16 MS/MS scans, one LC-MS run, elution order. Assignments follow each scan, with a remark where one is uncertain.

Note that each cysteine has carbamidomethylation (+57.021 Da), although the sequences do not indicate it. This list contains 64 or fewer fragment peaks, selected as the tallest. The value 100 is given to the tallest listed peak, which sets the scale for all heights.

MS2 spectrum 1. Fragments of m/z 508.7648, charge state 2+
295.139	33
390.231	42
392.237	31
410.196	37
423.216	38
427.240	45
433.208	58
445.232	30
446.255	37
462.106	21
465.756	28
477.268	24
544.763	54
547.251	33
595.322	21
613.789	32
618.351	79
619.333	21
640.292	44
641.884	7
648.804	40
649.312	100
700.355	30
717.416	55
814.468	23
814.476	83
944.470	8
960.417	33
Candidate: unknown

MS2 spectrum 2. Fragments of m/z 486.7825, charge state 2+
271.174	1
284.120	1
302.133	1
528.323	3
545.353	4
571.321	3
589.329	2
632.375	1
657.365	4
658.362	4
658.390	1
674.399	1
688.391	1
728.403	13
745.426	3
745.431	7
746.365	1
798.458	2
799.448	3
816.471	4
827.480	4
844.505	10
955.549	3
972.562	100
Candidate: unassigned

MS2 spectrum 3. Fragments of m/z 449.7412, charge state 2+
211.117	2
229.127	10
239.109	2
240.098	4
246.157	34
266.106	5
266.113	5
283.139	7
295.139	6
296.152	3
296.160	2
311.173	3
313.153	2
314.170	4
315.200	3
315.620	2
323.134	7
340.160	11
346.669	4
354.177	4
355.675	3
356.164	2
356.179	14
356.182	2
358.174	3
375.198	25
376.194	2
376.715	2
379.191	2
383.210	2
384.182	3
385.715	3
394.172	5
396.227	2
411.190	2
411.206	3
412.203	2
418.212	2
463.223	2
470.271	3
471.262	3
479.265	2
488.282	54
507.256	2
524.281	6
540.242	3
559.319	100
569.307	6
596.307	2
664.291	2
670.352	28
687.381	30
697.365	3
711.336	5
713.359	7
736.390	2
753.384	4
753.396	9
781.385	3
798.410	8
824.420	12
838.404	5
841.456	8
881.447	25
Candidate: GADAIAGPAR - 0.40
Assigned peaks: y2 246.157 | y5 471.262 | y8++ 385.715 | y9 841.456 | y2-NH3 229.127 | y4-NH3 383.210 | y8-NH3 753.384 | y9-NH3 824.420

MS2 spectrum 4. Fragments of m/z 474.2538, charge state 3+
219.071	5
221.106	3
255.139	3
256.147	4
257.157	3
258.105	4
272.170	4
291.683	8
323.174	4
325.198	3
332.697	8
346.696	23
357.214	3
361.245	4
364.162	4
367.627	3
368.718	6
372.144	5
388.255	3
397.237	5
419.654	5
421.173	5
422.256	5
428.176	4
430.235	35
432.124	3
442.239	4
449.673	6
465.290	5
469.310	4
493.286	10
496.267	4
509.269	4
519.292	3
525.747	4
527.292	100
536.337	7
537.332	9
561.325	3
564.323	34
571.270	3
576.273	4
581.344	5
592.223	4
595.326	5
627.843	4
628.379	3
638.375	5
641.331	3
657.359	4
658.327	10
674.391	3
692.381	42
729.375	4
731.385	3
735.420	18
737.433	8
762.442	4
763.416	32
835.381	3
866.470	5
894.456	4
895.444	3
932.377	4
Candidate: PARPAAQAMPSAPR - 0.90
PTMs: none
Elemental formula: C60H101N21O17S
Stretches of unproven order: P1-R3, S11-A12, P13-R14
Assigned peaks: y2 272.170 | y4 430.235 | y5 527.292 | y6 658.327 | y7 729.375 | b3 325.198 | b4 422.256 | b5 493.286 | b6 564.323 | b7 692.381 | b7++ 346.696 | b8 763.416 | b9 894.456 | b10++ 496.267 | a5 465.290 | a8 735.420

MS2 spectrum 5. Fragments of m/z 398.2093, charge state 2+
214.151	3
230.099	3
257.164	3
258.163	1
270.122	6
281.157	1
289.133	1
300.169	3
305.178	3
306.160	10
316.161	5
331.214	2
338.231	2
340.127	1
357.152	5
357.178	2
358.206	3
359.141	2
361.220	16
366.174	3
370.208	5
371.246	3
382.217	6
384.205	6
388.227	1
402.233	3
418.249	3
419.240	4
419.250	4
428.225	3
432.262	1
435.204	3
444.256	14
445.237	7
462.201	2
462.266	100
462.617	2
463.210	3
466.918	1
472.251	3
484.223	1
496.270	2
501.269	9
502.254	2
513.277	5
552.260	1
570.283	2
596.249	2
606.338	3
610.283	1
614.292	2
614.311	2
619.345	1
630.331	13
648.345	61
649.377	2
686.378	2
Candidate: unidentified

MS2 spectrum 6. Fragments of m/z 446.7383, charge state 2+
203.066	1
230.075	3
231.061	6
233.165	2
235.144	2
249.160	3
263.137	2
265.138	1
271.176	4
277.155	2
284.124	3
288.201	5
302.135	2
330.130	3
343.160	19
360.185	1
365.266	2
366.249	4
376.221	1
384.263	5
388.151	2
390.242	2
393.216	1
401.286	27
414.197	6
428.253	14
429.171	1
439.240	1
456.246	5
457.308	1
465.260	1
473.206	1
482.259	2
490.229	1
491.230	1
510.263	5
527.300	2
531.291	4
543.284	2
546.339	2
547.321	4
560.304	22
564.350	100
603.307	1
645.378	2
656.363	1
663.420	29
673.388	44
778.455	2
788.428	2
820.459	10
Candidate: no confident match

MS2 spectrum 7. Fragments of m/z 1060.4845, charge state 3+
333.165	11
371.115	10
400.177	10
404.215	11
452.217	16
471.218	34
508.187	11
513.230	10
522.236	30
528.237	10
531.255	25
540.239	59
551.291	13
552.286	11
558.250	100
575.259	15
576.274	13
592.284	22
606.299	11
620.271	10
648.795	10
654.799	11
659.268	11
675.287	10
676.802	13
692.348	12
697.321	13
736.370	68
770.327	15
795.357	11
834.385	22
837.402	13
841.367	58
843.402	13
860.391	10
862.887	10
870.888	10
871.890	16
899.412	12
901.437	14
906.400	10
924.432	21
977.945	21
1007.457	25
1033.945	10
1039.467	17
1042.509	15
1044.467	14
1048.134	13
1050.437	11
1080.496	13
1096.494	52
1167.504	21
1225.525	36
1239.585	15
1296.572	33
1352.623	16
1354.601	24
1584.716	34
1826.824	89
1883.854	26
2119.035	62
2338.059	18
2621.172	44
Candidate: no reliable match
A peptide near this m/z would explain some peaks: GSTGPASPDAPAASANPYAGAAAEGDSTGGAFDAKA, charge 3, m/z 1060.15; its peaks: y4 404.215 | b6 471.218 | b7 558.250 | b9 770.327 | b10 841.367 | y11 1039.467 | b13 1080.496 | y12 1096.494 | y14 1296.572 | y20 1826.824 | y26 2338.059 | y29 2621.172

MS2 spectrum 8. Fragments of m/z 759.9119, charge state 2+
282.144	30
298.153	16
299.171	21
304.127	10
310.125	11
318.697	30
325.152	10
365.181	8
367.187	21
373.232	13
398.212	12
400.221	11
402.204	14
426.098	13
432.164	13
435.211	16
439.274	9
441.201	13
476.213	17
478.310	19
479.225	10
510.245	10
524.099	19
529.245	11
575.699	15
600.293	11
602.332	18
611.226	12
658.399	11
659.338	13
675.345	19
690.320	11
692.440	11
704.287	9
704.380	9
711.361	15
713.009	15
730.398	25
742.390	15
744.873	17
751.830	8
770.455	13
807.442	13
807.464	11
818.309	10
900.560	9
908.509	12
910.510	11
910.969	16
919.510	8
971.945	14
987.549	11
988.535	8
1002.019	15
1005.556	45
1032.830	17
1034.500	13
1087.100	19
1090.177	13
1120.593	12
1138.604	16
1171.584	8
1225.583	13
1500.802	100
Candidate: VWIDKFADGALQR - 0.45
Assigned peaks: y6 659.338 | y7 730.398 | y9 1005.556 | y10 1120.593 | y9-H2O 987.549 | y9-NH3 988.535

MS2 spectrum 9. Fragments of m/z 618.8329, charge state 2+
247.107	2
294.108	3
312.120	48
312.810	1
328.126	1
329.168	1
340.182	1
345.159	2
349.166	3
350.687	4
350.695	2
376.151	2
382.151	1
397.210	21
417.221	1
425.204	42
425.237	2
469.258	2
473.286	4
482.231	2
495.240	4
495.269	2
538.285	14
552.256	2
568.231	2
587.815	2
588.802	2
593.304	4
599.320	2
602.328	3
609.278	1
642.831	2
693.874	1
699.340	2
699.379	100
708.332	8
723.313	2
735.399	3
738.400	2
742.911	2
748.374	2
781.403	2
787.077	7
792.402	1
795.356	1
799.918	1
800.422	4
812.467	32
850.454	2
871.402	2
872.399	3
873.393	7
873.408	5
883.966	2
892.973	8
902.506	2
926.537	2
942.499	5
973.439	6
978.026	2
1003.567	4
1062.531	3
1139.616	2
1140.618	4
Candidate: no reliable match

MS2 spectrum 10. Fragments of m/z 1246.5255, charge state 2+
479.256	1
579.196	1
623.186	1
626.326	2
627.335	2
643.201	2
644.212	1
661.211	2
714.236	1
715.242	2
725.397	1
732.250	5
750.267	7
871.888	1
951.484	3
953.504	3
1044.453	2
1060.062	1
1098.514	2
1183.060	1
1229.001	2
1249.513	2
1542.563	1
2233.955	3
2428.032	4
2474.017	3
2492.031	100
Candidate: EEM[Oxidation]GDTAPSMEEAM[Oxidation]PEVFGQFK - 0.85
PTMs: oxidation on M3 and oxidation on M14
Elemental formula: C105H158N24O40S3
From protein: Pyruvate, phosphate dikinase (CCNA_01538, A0A0H3C7L8)
Protein positions: 307-328
Taxon: Caulobacter vibrioides
Stretches of unproven order: M3-A7, P8-A13, P15-E16, G19-K22
Assigned peaks: y4 479.256 | y5 626.326 | y6 725.397 | y8 951.484 | y9 1098.514 | y15++ 871.888 | y20 2233.955 | b7 750.267 | b6-H2O 661.211 | b7-H2O 732.250 | parent 2492.031

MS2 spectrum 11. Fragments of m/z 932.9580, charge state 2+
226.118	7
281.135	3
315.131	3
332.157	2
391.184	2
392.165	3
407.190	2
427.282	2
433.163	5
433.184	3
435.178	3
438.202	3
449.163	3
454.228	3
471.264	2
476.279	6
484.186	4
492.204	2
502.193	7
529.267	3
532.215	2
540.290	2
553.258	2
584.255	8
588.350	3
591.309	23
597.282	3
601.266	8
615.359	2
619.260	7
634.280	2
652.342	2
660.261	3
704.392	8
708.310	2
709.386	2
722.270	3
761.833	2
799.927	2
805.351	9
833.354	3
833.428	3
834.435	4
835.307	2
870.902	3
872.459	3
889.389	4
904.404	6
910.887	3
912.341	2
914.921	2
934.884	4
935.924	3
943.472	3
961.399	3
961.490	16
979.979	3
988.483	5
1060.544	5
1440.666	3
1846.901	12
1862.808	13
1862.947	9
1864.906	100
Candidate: unknown

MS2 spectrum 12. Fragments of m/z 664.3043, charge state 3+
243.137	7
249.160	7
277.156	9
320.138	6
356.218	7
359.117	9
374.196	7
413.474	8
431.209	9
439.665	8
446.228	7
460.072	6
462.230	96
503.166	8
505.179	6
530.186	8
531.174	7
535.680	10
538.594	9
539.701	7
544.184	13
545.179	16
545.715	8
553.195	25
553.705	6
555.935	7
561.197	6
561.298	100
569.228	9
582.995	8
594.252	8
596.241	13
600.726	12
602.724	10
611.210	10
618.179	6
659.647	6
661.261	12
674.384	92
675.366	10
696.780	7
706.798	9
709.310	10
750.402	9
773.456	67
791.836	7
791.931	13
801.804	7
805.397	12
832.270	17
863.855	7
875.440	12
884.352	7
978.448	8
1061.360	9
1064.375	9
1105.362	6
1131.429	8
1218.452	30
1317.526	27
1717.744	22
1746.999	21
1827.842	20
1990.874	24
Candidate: no confident match

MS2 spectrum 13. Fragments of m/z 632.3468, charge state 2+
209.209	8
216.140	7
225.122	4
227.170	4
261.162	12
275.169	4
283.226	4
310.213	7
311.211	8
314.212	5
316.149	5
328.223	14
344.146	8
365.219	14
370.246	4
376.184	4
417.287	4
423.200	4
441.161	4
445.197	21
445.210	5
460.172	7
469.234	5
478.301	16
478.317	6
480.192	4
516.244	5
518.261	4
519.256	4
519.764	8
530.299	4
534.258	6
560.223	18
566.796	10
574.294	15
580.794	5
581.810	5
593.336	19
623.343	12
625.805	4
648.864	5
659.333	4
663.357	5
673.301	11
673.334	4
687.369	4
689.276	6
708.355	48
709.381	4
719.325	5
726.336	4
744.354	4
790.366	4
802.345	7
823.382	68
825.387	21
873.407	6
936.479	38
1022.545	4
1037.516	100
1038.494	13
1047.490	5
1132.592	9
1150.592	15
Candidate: no confident match

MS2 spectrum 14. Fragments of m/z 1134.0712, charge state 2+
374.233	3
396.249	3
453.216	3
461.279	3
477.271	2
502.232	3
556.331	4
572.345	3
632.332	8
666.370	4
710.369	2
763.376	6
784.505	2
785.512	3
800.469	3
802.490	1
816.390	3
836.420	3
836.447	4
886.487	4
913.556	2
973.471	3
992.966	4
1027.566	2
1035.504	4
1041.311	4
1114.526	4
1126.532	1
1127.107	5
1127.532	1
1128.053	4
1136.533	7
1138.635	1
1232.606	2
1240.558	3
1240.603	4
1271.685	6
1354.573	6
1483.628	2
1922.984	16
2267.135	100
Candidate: unassigned

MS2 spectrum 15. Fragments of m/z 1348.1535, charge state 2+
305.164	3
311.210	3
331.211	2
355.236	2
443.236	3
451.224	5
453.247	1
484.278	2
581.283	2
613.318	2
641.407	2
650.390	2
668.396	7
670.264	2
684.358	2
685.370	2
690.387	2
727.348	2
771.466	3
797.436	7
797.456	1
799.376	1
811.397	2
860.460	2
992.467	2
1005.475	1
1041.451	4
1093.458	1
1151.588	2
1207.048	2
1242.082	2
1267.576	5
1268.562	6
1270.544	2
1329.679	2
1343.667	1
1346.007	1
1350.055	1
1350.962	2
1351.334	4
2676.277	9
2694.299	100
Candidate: not identified

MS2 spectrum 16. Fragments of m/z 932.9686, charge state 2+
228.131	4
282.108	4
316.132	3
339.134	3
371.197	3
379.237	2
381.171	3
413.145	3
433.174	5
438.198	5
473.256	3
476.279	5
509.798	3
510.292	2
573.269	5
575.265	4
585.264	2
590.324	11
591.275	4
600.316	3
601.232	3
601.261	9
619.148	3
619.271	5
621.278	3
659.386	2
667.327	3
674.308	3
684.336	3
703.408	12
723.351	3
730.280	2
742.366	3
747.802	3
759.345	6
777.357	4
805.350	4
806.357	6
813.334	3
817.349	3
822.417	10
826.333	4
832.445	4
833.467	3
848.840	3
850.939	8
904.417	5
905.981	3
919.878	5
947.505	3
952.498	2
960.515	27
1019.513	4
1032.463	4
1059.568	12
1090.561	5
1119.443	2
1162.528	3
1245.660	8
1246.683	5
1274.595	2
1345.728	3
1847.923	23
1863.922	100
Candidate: unassigned
A peptide near this m/z would explain some peaks: YGPDSVWVQEINSLTR, charge 2, m/z 932.47; its peaks: b4 433.174 | y4 476.279 | y5 590.324 | b6 619.271 | y6 703.408 | b7 805.350 | b8 904.417 | y8 960.515 | y10 1245.660

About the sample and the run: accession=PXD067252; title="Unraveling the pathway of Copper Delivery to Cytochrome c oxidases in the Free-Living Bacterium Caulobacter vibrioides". Source species: Caulobacter vibrioides NA1000. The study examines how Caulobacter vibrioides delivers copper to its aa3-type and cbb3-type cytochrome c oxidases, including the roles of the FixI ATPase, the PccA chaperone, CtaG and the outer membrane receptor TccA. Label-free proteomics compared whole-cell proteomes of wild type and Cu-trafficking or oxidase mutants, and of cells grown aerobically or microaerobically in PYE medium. Sample conditions: strain: NA1000; material: whole cells. The digestion used trypsin. Acquired on timsTOF Pro.